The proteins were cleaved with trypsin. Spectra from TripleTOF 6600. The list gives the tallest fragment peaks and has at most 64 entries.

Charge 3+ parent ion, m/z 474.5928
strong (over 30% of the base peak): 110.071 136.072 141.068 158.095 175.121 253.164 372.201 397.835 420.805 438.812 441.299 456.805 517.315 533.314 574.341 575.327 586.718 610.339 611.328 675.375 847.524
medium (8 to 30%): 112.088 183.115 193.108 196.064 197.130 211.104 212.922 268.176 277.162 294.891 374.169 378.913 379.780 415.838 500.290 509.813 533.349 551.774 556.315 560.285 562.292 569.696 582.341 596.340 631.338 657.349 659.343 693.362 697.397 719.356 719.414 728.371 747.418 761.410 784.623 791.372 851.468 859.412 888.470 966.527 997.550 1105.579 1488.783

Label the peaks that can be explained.
110.071: immonium H
675.375: y6
574.341: y5
175.121: y1
158.095: y1-NH3
610.339: b6
517.315: y4
582.341: a6
112.088: immonium R-NH3
851.468: y8-H2O
500.290: y4-NH3
966.527: y9
1105.579: y10-NH3
277.162: b5++

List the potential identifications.
1. ADIRPGHTGQLTR 99%

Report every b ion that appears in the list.
b5 and b6.

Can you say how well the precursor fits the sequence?
The m/z should be 474.5918 in theory, so the error is +2.2 ppm.

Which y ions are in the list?
y1, y4, y5, y6 and y9.

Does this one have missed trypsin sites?
Zero missed sites.